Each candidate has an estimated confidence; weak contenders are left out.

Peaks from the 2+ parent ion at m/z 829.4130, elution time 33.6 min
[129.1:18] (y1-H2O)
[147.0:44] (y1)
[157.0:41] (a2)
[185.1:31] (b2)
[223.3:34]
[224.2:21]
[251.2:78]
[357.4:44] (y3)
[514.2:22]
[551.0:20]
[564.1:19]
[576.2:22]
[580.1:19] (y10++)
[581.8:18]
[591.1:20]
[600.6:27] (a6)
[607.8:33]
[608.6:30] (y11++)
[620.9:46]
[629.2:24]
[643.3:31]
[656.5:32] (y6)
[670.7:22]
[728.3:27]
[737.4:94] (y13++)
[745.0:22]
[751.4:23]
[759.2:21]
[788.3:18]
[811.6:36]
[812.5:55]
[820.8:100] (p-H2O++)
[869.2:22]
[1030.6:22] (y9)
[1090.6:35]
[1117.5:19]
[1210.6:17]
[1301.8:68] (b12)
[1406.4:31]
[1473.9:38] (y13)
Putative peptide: AIEEGQMDKANNPLK 0.99
Mods: none
Molecular formula: C69H116N20O25S
Precursor error: -1.6 ppm
Matched intensity: 45%
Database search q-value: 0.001
Organism: Methylorubrum extorquens
Observed mass: 1656.811 Da
Order not shown by the fragments: A1-I2, M7-K9, A10-N12, P13-L14

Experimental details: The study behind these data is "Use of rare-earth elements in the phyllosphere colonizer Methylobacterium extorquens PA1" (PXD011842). Sample species: Methylorubrum extorquens PA1. Experimental condition: strain: PA1; material: bacterial cells. Proteins were proteolysed with trypsin. MS/MS on Orbitrap Fusion, fragmentation by HCD. Fragment m/z values are accurate only to about 0.5.